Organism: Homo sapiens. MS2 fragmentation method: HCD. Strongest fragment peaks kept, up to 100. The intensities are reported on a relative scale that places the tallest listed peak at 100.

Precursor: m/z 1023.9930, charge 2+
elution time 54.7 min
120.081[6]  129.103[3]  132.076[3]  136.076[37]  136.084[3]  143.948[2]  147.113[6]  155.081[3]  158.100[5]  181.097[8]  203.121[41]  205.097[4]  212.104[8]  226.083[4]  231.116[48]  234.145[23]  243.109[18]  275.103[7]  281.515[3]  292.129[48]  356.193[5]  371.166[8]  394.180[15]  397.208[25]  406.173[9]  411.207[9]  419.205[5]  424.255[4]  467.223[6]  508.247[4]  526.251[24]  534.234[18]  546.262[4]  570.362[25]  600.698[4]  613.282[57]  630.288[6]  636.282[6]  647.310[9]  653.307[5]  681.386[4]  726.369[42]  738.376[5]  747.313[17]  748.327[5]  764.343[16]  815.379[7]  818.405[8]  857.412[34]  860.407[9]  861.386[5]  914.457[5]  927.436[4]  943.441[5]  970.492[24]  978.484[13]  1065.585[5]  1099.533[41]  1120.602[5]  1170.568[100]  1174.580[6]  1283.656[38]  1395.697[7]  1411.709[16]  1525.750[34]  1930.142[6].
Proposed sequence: MVYQNQIAELMLSEYSK [very strong]
Modifications: none | Molecular formula: C90H143N21O29S2 | Calculated mass: 2045.9802 Da | Mass error: -4.3 ppm | Explained intensity: 77% | Bonds covered: 15 of 16 | Protein match: Rho GTPase-activating protein 15 (ARHGAP15, Q53QZ3) | Organism: Homo sapiens | Order taken from the database: M1-V2
Labelled peaks: 1170.568 (y10) | 613.282 (y5) | 231.116 (b2) | 292.129 (int(YQ)) | 726.369 (y6) | 1099.533 (y9) | 203.121 (a2) | 1283.656 (y11) | 136.076 (imm(Y)) | 857.412 (y7) | 1525.750 (y13) | 397.208 (y3) | 970.492 (y8) | 526.251 (y4) | 234.145 (y2) | 534.234 (int(YQNQ)) | 243.109 (int(QN)) | 747.313 (b6-17) | 1411.709 (y12) | 764.343 (b6) | 394.180 (b3) | 406.173 (int(YQN)) | 818.405 (y14-18^2) | 371.166 (int(QNQ)) | 636.282 (b5) | 147.113 (y1) | 356.193 (int(NQI)) | 129.103 (y1-18)